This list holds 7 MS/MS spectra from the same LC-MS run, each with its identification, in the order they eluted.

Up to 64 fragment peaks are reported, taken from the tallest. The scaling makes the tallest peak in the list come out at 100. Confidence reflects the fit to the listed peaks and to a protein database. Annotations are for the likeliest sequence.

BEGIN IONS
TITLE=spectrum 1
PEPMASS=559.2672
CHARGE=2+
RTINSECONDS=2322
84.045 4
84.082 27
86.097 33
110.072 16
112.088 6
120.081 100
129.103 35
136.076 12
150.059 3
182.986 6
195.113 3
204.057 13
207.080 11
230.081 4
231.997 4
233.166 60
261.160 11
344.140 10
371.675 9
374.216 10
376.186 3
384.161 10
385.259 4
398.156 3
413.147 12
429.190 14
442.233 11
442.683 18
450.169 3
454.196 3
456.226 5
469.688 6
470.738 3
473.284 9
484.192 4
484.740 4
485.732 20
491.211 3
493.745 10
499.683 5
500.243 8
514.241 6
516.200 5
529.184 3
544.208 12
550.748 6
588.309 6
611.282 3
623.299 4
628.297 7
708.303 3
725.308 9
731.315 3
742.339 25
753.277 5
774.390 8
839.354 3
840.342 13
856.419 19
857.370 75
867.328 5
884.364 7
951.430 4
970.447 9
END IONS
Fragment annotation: 84.045 [imm Q-17], 86.097 [imm L/I], 110.072 [imm H], 112.088 [imm R-17], 120.081 [imm F], 150.059 [y1], 207.080 [y2], 233.166 [a2], 261.160 [b2], 344.140 [y3], 371.675 [y6^2], 376.186 [b3], 429.190 [y7^2], 456.226 [b7^2], 484.740 [b8^2], 485.732 [y8^2], 500.243 [y4], 514.241 [DNQR internal], 550.748 [precursor-17^2], 611.282 [y5-17], 628.297 [y5], 725.308 [y6-17], 742.339 [y6], 774.390 [b6], 839.354 [y7-18], 840.342 [y7-17], 857.370 [y7], 970.447 [y8]
Candidate: FLDNQRHGM [0.99]
Formula: C47H72N16O14S

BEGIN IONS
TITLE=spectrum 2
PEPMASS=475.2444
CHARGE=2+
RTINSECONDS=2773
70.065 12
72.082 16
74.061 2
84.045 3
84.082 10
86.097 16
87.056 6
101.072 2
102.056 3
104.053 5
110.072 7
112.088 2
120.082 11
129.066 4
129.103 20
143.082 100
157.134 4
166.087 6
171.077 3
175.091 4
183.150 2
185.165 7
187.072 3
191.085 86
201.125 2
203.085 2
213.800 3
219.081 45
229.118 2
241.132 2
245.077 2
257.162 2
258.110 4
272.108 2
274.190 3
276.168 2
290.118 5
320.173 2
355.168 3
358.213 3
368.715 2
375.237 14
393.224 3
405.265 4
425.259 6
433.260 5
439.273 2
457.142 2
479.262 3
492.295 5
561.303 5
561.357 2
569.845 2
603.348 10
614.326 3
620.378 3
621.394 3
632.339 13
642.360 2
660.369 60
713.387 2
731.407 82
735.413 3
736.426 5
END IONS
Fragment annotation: 72.082 [imm V], 74.061 [imm T], 84.045 [imm E-18], 101.072 [AG-28 internal], 102.056 [imm E], 104.053 [imm M], 112.088 [imm R-17], 129.066 [AG internal], 175.091 [MA-28 internal], 187.072 [GE internal], 191.085 [a2], 201.125 [VT internal], 203.085 [MA internal], 219.081 [b2], 229.118 [EV internal], 257.162 [y2-17], 258.110 [AGE internal], 272.108 [b3-18], 274.190 [y2], 290.118 [b3], 358.213 [y3-17], 375.237 [y3], 603.348 [y5], 642.360 [y6-18], 660.369 [y6], 731.407 [y7]
Candidate: SMAGEVTRV [0.99]
Formula: C38H68N12O14S

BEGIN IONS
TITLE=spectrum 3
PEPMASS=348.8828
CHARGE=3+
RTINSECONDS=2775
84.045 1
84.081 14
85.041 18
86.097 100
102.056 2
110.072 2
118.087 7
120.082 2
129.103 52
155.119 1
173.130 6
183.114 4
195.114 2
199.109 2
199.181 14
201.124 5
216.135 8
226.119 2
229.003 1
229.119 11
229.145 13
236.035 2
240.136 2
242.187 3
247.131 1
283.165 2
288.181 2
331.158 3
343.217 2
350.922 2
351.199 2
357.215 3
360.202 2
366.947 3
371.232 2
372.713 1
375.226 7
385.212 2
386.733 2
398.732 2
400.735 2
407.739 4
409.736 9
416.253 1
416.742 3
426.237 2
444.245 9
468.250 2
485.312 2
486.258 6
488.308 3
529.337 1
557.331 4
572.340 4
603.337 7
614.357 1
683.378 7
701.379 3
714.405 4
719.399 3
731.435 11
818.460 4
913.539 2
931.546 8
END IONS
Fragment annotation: 84.045 [imm E-18], 84.081 [imm K-17], 86.097 [imm L/I], 102.056 [imm E], 118.087 [y1], 173.130 [LS-28 internal], 183.114 [LS-18 internal], 199.181 [a2], 201.124 [LS internal], 216.135 [SK internal], 229.119 [y2-18], 242.187 [IK internal], 247.131 [y2], 357.215 [y3-18], 371.232 [IKE internal], 375.226 [y3], 400.735 [y7-18^2], 409.736 [y7^2], 444.245 [LSKD internal], 485.312 [KDIK internal], 486.258 [DIKE internal], 488.308 [y4], 529.337 [a5], 557.331 [b5], 603.337 [y5], 714.405 [y6-17], 731.435 [y6], 818.460 [y7], 913.539 [y8-18], 931.546 [y8]
Candidate: LLSKDIKEV [0.99]
Formula: C47H85N11O15

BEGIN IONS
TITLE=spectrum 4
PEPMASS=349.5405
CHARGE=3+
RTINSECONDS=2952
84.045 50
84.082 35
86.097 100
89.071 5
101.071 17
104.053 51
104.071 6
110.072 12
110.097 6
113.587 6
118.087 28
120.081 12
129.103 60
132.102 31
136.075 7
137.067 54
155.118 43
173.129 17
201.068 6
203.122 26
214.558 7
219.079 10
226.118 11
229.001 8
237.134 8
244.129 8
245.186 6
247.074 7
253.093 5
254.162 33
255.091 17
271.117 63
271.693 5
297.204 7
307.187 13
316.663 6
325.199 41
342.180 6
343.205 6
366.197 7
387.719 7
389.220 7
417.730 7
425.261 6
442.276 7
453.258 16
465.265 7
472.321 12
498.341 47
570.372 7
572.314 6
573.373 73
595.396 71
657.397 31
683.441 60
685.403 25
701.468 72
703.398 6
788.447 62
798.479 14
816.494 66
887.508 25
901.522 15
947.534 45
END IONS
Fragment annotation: 84.082 [imm K-17], 86.097 [imm L/I], 104.053 [imm M], 132.102 [y1], 203.122 [a2], 245.186 [y2], 366.197 [b6^2], 442.276 [TRAL internal], 465.265 [y8-18^2], 472.321 [y4], 573.373 [y5], 701.468 [y6], 798.479 [y7-18], 816.494 [y7], 947.534 [y8]
Candidate: VMDKTRALI [0.99]
Formula: C45H83N13O13S

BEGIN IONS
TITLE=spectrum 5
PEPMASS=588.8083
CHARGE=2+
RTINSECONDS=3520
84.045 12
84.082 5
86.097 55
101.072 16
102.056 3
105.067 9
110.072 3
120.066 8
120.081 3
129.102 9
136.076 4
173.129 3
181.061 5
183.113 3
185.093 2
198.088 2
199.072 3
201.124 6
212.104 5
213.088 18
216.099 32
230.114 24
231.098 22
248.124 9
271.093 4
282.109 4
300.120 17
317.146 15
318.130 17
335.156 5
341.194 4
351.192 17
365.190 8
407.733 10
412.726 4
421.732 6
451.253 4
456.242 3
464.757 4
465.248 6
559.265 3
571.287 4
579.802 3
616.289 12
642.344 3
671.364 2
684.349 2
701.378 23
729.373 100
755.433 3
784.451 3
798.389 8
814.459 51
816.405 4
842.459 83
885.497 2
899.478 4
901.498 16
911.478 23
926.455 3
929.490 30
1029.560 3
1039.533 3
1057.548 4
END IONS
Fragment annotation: 84.045 [imm Q-17], 86.097 [imm L/I], 101.072 [imm Q], 102.056 [y1-18], 120.066 [y1], 173.129 [LS-28 internal], 183.113 [LS-18 internal], 185.093 [b2], 198.088 [SQ-18 internal], 201.124 [LS internal], 216.099 [SQ internal], 230.114 [y2-18], 231.098 [y2-17], 248.124 [y2], 317.146 [y3-18], 318.130 [y3-17], 335.156 [y3], 341.194 [b3], 365.190 [b7^2], 412.726 [b8-18^2], 421.732 [b8^2], 456.242 [b9-18^2], 465.248 [b9^2], 559.265 [b5], 579.802 [precursor-18^2], 616.289 [b6], 642.344 [PRMSGL internal], 701.378 [a7], 729.373 [b7], 814.459 [a8], 842.459 [b8], 901.498 [a9], 911.478 [b9-18], 929.490 [b9], 1029.560 [a10], 1039.533 [b10-18], 1057.548 [b10]
Candidate: SPRMSGLLSQT [0.99]
Formula: C48H85N15O17S

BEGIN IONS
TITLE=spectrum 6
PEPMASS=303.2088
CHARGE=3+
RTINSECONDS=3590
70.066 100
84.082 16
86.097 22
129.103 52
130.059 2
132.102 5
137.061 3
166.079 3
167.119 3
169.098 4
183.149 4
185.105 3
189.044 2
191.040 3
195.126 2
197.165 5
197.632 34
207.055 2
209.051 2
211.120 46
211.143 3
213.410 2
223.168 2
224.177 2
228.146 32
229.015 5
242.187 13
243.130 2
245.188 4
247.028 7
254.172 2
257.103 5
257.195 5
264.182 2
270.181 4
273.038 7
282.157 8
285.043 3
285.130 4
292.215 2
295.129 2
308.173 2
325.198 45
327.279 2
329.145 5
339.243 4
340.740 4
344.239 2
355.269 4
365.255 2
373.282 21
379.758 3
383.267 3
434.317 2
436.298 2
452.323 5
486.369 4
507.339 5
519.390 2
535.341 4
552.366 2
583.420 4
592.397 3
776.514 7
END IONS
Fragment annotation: 70.066 [imm P], 84.082 [imm K-17], 86.097 [imm L/I], 132.102 [y1], 183.149 [PI-28 internal], 211.120 [b2-17], 211.143 [PI internal], 228.146 [b2], 242.187 [IK internal], 245.188 [y2], 292.215 [y5^2], 308.173 [b3-17], 325.198 [b3], 340.740 [y6^2], 355.269 [y3-18], 373.282 [y3], 379.758 [b7-18^2], 452.323 [PIKL internal], 486.369 [y4], 507.339 [a5], 535.341 [b5], 583.420 [y5], 776.514 [b7]
Candidate: ARPPIKLL [0.99]
Formula: C43H78N12O9

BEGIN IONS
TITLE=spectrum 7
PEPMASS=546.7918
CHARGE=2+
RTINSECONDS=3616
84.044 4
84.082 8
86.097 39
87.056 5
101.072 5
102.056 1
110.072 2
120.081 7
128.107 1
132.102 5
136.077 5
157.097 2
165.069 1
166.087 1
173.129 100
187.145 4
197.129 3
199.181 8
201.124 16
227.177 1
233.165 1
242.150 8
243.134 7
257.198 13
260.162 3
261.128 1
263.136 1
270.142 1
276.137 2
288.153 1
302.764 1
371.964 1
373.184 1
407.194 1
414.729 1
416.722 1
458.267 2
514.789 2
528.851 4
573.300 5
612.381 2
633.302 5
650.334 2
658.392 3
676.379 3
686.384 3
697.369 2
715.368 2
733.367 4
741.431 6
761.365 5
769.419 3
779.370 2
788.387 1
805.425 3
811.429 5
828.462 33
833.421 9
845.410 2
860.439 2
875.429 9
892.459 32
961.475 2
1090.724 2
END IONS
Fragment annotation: 84.044 [imm E-18], 86.097 [imm L/I], 101.072 [imm Q], 102.056 [imm E], 132.102 [y1], 173.129 [a2], 201.124 [b2], 242.150 [y2-18], 243.134 [y2-17], 260.162 [y2], 261.128 [IM[+15.9949] internal], 270.142 [b3-18], 288.153 [b3], 373.184 [SER internal], 407.194 [y3], 514.789 [precursor-64^2], 573.300 [b5], 612.381 [y5-64], 658.392 [a6], 676.379 [y5], 686.384 [b6], 741.431 [y6-64], 769.419 [b7-64], 805.425 [y6], 828.462 [y7-64], 833.421 [b7], 875.429 [y7-17], 892.459 [y7], 961.475 [b8]
Candidate: SLSERIM[+15.9949]QL [0.99]
Formula: C45H81N13O16S

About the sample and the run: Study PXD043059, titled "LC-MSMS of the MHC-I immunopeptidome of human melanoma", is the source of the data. Sampled organism(s): Homo sapiens. Conditions of this sample: extract: MHC class I immunoprecipitated peptides. The samples were not digested with a protease. Acquisition was done on orbitrap.